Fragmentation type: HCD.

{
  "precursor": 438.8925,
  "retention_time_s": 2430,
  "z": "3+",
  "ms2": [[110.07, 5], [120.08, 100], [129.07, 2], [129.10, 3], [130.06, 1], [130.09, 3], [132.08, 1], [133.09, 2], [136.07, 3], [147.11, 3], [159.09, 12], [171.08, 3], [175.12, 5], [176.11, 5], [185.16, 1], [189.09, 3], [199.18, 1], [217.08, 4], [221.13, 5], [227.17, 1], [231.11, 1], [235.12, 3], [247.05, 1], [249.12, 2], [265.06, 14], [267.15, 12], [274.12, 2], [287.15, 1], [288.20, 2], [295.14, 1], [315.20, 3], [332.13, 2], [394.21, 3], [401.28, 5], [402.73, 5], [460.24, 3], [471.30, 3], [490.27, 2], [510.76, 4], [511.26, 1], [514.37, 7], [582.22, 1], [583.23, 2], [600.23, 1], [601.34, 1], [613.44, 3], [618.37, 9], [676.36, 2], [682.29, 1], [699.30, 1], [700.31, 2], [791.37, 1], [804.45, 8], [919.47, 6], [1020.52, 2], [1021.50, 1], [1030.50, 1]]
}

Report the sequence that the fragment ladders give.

The uncharged mass of the precursor at m/z 438.8925 (3+) is 1313.656 Da.

y series from the C-terminal end, starting value H2O + H+ (19.018):
y1 147.11: +128.09 = K
y3 315.20: +168.09 = a gap that fits A + P (order open)
y4 471.30: +156.10 = R
y5 618.37: +147.07 = F
y6 804.45: +186.08 = W
y7 919.47: +115.02 = D
y8 1020.52: +101.05 = T
MH+ minus the last y ion: 294.14 = possibly F + F

That gives <gap 294.14>TDWFR<gap 168.09>K; these steps do not settle the rest.

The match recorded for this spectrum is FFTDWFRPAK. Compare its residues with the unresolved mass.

294.14 Da is FF, whose residues add up to 294.137.
168.09 Da is PA, whose residues add up to 168.090.
The whole peptide comes to 1313.656 Da, against 1313.656 measured.

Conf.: very strong, 99%
What each peak is:
mz,ion
120.08,imm F
159.09,imm W
267.15,a2
618.37,y5
804.45,y6
919.47,y7
402.73,y6²⁺
221.13,internal FT-CO
510.76,y8²⁺
217.08,internal TD
315.20,y3
147.11,y1
129.10,y1-H2O
189.09,internal TD-CO
471.30,y4
130.09,y1-NH3
394.21,y6-NH3²⁺
460.24,y7²⁺
1020.52,y8
249.12,internal FT
295.14,b2
601.34,y5-NH3
231.11,internal FT-H2O